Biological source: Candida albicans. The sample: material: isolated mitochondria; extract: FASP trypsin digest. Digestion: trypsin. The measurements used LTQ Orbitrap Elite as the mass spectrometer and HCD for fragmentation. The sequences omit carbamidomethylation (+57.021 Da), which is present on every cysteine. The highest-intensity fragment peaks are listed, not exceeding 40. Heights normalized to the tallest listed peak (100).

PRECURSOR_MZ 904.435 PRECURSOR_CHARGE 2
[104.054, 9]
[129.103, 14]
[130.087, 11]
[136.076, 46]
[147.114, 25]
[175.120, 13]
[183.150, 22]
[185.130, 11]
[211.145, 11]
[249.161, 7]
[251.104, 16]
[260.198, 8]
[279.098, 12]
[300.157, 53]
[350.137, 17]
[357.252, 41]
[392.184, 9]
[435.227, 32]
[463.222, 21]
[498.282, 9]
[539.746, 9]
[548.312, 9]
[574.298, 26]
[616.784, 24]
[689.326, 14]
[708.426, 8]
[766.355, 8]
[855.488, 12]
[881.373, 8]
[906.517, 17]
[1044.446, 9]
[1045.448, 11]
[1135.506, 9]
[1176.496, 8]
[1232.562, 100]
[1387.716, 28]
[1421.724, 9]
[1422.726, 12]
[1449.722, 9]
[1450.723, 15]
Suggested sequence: LADYIPGPYEN(+0.98)EQAAR
Estimated probability: 98%
Chemical formula: C80H118N20O28
Monoisotopic mass: 1806.8424 Da
Bonds covered: 9 of 15
Stretches of unproven order: L1-A2, P8-E10, E12-A15
Marked peaks:
[104.054, 9] = n/a
[129.103, 14] = n/a
[130.087, 11] = n/a
[136.076, 46] = imm Y
[147.114, 25] = n/a
[175.120, 13] = y1
[183.150, 22] = int. IP-CO
[185.130, 11] = b2
[211.145, 11] = int. IP
[249.161, 7] = n/a
[251.104, 16] = int. DY-CO
[260.198, 8] = n/a
[279.098, 12] = int. DY
[300.157, 53] = b3
[350.137, 17] = int. ADY
[357.252, 41] = n/a
[392.184, 9] = int. DYI
[435.227, 32] = a4
[463.222, 21] = b4
[498.282, 9] = n/a
[539.746, 9] = y9++
[548.312, 9] = n/a
[574.298, 26] = y5
[616.784, 24] = y11++
[689.326, 14] = y6
[708.426, 8] = n/a
[766.355, 8] = n/a
[855.488, 12] = n/a
[881.373, 8] = n/a
[906.517, 17] = n/a
[1044.446, 9] = n/a
[1045.448, 11] = n/a
[1135.506, 9] = y10
[1176.496, 8] = n/a
[1232.562, 100] = y11
[1387.716, 28] = n/a
[1421.724, 9] = n/a
[1422.726, 12] = n/a
[1449.722, 9] = n/a
[1450.723, 15] = n/a